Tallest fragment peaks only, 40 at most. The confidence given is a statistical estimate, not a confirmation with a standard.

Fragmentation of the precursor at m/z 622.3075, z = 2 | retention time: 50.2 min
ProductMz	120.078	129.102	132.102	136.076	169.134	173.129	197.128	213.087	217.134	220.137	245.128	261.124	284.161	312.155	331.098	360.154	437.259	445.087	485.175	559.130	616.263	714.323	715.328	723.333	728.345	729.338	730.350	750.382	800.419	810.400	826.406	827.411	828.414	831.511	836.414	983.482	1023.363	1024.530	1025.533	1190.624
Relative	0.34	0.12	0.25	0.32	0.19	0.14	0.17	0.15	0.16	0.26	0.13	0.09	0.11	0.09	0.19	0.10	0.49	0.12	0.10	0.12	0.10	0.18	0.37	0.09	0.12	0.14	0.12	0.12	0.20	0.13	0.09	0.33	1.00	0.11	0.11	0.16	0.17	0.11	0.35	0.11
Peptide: YPFLDSPNKY [very likely]
Modified residues: none
Molecular formula: C60H82N12O17
Monoisotopic mass: 1242.5921 Da
Intensity explained: 14%
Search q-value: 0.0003
Taxon: Homo sapiens
Order taken from the database: Y1-P2, L4-S6, P7-Y10
Fragment matches: 120.08 (imm. F), 136.08 (imm. Y), 261.12 (b2), 723.33 (b6), 836.41 (y7), 983.48 (y8)

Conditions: The analysed material came from Homo sapiens. Recorded for this sample: strain: C1R.B*35:01; material: B-lymphoblastoid cells; genotype: transfected with HLA-B*35:01; treatment: uninfected; extract: HLA class I peptides immunopurified with W6/32 antibody; fraction: pool 1. The samples were not digested with a protease. Run on Q Exactive.